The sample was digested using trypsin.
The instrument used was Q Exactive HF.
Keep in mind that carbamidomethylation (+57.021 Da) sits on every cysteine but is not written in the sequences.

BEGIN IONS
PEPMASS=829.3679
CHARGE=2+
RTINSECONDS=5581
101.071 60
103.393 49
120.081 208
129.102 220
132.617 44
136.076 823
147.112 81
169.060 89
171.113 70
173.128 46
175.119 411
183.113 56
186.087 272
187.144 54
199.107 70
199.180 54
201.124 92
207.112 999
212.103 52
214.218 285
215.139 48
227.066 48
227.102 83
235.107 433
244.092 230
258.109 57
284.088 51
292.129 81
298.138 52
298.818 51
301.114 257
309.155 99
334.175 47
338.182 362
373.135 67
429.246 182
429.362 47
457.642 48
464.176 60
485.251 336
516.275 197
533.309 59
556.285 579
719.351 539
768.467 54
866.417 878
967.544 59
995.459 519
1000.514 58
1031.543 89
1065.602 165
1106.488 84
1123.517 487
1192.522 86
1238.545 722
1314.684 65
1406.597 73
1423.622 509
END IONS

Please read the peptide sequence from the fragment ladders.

The precursor m/z of 829.3679 at charge 2+ translates to a neutral mass of 1656.721 Da.

y ladder as read from the C-terminus, with water plus a proton (19.018) as the base:
y1 175.119: +156.101 = R
y2 338.182: +163.063 = Y
y3 485.251: +147.069 = F
y4 556.285: +71.034 = A
y5 719.351: +163.066 = Y
y6 866.417: +147.066 = F
y7 995.459: +129.042 = E
y8 1123.517: +128.058 = Q
y9 1238.545: +115.028 = D
y11 1423.622: +185.077 = a gap that fits A + N, or G + Q (order open)
From the last y ion to the intact peptide (MH+): 234.11 = a gap that fits A + Y, or F + S, or H + P (order open)

b ions, from the N-terminus, starting at a proton (1.007):
b2 235.107: +234.100 = a gap that fits A + Y, or F + S, or H + P (order open)
b3 292.129: +57.022 = G

The complement of y 1238.545 lies 128.06 from b 292.129: Q

What the steps support is (234.100 Da)GQDQEFYAFYR; they leave the rest open.

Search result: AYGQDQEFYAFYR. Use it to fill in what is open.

AY accounts for the 234.100 gap (calc. 234.100).
Peptide mass: 1656.721 Da (calculated).

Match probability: 0.99
Peak assignments: {"imm Q": 101.071, "imm F": 120.081, "imm Y": 136.076, "y1": 175.119, "int(GQ)": 186.087, "a2": 207.112, "b2": 235.107, "int(QD)": 244.092, "int(QE)": 258.109, "b3": 292.129, "int(GQD)": 301.114, "y2": 338.182, "int(DQE)": 373.135, "int(YGQD)": 464.176, "y3": 485.251, "y4": 556.285, "y5": 719.351, "y6": 866.417, "y7": 995.459, "y8-NH3": 1106.488, "y8": 1123.517, "y9": 1238.545, "y11-NH3": 1406.597, "y11": 1423.622}